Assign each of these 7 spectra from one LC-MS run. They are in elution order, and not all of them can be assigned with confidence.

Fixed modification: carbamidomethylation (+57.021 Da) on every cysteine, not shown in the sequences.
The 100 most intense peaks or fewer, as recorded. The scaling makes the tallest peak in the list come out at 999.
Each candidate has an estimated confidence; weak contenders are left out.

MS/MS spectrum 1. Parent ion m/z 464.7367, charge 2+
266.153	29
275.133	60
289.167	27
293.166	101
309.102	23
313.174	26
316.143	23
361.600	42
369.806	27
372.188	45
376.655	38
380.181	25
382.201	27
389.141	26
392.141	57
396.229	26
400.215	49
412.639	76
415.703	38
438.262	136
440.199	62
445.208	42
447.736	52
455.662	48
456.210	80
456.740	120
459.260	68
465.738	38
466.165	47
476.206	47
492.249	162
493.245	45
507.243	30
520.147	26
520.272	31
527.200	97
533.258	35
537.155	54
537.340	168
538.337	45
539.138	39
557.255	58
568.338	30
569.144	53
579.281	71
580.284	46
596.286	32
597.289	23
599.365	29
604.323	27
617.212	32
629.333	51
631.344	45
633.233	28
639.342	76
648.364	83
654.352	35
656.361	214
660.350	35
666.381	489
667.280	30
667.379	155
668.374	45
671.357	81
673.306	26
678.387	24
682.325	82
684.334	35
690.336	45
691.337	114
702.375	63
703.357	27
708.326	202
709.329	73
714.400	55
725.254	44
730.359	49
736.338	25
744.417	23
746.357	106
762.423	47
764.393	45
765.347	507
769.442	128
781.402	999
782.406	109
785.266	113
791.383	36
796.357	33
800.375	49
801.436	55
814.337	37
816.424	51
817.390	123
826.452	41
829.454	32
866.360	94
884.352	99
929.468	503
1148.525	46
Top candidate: none found

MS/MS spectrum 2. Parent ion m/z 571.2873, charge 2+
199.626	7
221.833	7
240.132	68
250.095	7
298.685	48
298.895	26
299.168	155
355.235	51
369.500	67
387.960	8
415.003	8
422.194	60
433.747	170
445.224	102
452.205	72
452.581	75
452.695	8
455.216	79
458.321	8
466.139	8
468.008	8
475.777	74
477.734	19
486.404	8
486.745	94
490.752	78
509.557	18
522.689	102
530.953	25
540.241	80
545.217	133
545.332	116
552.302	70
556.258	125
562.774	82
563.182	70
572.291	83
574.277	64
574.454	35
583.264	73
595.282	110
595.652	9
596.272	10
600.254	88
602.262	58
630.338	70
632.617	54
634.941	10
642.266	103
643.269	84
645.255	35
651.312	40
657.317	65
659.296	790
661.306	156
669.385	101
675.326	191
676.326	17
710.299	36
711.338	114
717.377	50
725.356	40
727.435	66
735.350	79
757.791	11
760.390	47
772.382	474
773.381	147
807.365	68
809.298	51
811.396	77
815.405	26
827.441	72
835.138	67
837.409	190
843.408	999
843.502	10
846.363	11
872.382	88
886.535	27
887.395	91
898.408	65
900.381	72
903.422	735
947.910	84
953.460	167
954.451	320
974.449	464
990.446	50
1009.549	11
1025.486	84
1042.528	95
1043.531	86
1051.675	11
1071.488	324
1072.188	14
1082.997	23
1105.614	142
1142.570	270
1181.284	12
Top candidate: VAQALDANDPK 55%
Interpreted peaks: 299.17 b3, 455.22 y4-H2O, 477.73 y9-NH3²⁺, 562.77 p-NH3²⁺, 642.27 y6-NH3, 643.27 y6-NH3 iso1, 659.30 y6, 772.38 y7, 773.38 y7 iso1, 843.41 y8, 898.41 b9, 953.46 y9-H2O, 954.45 y9-NH3, 1025.49 y10-NH3, 1042.53 y10, 1043.53 y10 iso1

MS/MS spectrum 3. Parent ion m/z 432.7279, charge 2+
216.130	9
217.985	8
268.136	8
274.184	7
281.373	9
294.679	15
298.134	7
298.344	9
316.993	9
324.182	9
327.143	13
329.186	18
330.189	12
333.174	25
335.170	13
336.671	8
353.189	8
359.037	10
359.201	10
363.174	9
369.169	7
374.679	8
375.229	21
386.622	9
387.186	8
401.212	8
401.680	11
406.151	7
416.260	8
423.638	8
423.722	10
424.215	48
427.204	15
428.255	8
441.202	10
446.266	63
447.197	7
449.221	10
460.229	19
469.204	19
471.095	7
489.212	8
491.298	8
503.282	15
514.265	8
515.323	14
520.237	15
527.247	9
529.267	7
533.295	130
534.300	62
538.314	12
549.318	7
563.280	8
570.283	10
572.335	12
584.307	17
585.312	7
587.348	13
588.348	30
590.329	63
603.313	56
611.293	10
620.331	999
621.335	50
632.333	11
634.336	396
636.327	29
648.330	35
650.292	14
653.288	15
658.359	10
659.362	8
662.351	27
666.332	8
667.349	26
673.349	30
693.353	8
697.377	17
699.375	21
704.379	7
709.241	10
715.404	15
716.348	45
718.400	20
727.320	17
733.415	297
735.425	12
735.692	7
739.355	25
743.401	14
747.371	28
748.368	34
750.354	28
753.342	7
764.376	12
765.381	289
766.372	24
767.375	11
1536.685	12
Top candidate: MLSSATVR 95%
Elemental formula: C35H65N11O12S
Bonds covered: 6 of 7
Order taken from the database: V7-R8
Interpreted peaks: 274.18 y2, 375.23 y3, 423.72 p-H2O²⁺, 424.22 p-NH3²⁺, 428.26 y4-H2O, 446.27 y4, 533.30 y5, 534.30 y5 iso1, 603.31 y6-NH3, 620.33 y6, 621.34 y6 iso1, 715.40 y7-H2O, 733.42 y7

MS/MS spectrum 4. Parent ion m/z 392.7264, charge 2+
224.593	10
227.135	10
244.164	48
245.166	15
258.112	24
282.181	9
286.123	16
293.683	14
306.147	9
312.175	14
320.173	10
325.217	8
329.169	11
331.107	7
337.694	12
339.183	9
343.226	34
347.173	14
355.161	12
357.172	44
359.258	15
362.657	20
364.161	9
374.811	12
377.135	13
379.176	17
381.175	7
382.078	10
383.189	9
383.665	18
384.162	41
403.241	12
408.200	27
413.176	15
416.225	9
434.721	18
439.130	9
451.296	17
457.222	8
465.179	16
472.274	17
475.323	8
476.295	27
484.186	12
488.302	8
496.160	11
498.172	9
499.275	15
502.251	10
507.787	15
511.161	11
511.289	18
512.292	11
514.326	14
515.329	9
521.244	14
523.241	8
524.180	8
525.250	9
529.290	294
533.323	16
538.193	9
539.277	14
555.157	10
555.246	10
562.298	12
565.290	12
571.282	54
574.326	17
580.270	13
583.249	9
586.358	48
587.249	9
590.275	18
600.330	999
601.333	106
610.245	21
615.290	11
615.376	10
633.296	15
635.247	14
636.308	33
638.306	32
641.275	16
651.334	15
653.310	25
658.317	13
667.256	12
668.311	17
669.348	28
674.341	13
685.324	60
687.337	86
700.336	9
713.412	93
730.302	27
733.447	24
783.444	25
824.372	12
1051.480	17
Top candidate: no reliable match

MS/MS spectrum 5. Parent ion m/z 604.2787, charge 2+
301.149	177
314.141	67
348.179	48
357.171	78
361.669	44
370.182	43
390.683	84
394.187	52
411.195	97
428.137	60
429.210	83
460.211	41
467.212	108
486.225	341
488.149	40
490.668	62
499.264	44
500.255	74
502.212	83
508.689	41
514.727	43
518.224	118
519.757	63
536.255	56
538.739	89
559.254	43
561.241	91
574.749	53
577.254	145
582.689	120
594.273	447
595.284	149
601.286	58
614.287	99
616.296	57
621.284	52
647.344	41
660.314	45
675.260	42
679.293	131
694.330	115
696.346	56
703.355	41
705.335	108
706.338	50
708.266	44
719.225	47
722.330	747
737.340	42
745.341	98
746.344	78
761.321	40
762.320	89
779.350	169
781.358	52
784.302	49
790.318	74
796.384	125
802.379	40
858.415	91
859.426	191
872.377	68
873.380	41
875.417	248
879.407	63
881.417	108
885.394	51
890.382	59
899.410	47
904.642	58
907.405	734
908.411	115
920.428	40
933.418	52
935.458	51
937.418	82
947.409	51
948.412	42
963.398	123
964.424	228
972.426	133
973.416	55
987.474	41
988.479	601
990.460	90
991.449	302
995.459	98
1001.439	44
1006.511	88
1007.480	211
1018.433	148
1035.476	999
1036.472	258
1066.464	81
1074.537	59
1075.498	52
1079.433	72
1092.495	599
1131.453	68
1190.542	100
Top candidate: not identified

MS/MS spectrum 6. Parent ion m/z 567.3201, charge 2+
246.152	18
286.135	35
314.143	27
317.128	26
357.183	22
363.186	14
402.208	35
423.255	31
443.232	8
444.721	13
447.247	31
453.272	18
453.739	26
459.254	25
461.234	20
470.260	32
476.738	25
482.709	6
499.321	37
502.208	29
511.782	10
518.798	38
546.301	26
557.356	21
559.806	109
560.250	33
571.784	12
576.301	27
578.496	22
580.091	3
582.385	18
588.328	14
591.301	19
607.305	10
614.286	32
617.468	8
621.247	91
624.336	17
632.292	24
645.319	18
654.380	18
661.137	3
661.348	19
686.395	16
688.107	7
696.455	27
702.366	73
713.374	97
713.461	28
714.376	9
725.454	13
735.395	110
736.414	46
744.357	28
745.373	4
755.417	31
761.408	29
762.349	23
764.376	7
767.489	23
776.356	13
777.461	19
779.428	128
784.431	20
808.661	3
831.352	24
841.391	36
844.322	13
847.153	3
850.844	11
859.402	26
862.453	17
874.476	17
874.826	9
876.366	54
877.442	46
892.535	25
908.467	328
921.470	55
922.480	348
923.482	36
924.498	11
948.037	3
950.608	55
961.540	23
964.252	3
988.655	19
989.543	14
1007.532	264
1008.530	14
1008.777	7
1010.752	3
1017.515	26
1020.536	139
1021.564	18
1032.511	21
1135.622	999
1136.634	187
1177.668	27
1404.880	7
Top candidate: IVWFKPTDK 75%
Interpreted peaks: 363.19 y3, 546.30 b4, 588.33 y5, 735.40 y6, 921.47 y7, 1020.54 y8

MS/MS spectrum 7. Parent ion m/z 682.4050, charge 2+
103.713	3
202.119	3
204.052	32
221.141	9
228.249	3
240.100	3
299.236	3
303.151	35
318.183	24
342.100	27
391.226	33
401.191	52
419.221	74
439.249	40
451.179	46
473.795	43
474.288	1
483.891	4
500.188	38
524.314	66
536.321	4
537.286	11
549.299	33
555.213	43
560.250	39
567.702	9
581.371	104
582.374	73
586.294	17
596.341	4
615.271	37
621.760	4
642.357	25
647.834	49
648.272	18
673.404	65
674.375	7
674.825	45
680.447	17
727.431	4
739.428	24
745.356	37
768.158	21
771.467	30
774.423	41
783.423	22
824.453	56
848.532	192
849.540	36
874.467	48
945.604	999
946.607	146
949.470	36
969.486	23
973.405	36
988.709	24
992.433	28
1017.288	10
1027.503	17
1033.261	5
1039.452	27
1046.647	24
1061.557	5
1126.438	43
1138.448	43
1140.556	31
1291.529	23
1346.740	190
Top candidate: no reliable match

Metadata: The origin of the sample is Periconia digitata. The sample: strain: Y3 (CNCM I-4278); material: mycelium. The proteins had been digested by trypsin. Measurements were performed with timsTOF Pro as the instrument.